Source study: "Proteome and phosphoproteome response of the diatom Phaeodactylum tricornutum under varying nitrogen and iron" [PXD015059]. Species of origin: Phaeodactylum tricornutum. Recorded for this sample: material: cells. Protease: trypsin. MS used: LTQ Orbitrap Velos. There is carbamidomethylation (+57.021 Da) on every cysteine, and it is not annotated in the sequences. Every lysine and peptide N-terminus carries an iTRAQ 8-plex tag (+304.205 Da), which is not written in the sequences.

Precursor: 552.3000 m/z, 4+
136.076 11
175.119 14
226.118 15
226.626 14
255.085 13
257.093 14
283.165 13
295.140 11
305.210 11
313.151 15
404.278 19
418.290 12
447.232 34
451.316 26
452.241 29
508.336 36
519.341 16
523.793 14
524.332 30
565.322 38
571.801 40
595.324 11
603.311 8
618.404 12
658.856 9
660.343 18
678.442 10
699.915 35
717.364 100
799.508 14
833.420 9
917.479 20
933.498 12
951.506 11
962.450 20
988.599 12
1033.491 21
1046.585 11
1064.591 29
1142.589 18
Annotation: 717.36 is y(8) | 571.80 is y(12)++ | 565.32 is b(2) | 447.23 is y(4) | 452.24 is b(1) | 1064.59 is b(7) | 917.48 is y(10) | 660.34 is y(7) | 1142.59 is y(12) | 313.15 is int. PQS | 226.12 is int. PQ | 175.12 is y(1) | 933.50 is b(6)-H2O | 951.51 is b(6) | 295.14 is int. PQS-H2O | 305.21 is whole tag | 1046.59 is b(7)-H2O | 603.31 is y(6)
Candidate: M[+15.9949]LLDGTLPQSIGGGVGQSR - very high
PTMs: oxidation on M1
Molecular formula: C86[13C]7H160N27[15N]O31S
Protein match: Aminoacyl-transfer RNA synthetases class-II family profile domain-containing protein (PHATRDRAFT_44902, B7FW24)
Position in protein: 308-326
Protein's organism: Phaeodactylum tricornutum
Order taken from the database: L3-T6, P8-Q9, S10-I11, G14-V15, G16-S18